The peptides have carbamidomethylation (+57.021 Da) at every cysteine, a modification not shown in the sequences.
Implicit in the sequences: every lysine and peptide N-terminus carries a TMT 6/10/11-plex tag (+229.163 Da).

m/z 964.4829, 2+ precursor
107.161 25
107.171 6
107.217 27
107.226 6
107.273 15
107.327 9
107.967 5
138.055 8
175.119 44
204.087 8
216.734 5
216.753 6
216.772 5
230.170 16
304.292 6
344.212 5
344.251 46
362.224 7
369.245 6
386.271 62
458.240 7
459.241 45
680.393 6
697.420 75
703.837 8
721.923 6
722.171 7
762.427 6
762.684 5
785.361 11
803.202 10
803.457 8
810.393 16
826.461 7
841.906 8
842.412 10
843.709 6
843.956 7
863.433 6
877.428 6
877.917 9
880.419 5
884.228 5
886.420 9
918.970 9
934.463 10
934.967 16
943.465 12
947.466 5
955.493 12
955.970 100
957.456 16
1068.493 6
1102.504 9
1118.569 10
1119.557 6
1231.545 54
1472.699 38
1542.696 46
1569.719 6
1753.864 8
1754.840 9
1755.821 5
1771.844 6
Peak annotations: 175.119 y1 | 810.393 y6 | 1102.504 y8 | 1231.545 y9 | 1542.696 y12 | 386.271 b1 | 697.420 b4 | 826.461 b5 | 1118.569 b7 | 703.837 b9^2 | 1569.719 b10 | 785.361 b10^2 | 841.906 b11^2 | 1753.864 b12 | 877.428 b12^2 | 680.393 b4-NH3 | 955.970 prec-NH3^2 | 230.170 tag ion | 842.412 b11^2+i
First choice: RPVDEYEQCYLAR (very strong, 99%)
Mods: only the fixed ones | Molecular formula: C81[13C]4H131N22[15N]O26S | Calculated monoisotopic mass: 1926.9461 Da | Precursor mass error: +2.7 ppm | Explained intensity: 51% | Residues whose order the peaks leave open: P2-D4, Y6-E7, Q8-C9

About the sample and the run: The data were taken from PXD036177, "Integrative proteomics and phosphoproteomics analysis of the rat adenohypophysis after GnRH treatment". The analysed material came from Rattus norvegicus. Recorded for this sample: material: adenohypophysis; multiplexed conditions: negative control and GnRH (gonadorelin) treated. The proteins underwent trypsin digestion. The instrument in this experiment was Q Exactive HF; ions were fragmented by HCD.